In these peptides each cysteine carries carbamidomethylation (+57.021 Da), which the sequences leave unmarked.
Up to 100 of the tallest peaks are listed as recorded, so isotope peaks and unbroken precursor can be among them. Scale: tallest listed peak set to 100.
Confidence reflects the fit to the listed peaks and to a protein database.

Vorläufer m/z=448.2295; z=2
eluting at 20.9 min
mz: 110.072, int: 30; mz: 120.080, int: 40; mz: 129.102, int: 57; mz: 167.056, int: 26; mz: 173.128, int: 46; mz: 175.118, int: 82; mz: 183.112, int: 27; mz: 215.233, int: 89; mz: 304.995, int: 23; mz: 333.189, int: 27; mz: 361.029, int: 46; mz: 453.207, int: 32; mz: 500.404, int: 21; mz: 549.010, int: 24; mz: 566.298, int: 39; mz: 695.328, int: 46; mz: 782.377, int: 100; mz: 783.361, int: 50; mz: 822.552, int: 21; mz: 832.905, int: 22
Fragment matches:
a2	173.128
y1	175.118
b2-H2O	183.112
y3	453.207
y4	566.298
y5	695.328
y6	782.377
Assignment: ISELYDR [very high]
Molecular formula: C39H62N10O14
Monoisotopic mass: 894.4447 Da
Precursor error: -0.3 ppm
Share of listed intensity explained: 44%
Bonds covered: 5 of 6
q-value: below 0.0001
From protein: Proteasome subunit alpha (prcA, P9WHU1)
Position in protein: 53-59
Taxon: Mycobacterium tuberculosis

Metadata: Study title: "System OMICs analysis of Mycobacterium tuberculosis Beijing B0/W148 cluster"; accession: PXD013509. The sample is from Mycobacterium tuberculosis. Recorded for this sample: material: cells; medium: Middlebrook 7H9 with OADC; extract: whole-cell lysate, in-gel trypsin digest. Proteins were subjected to digestion with trypsin. The measurements were made on Q Exactive.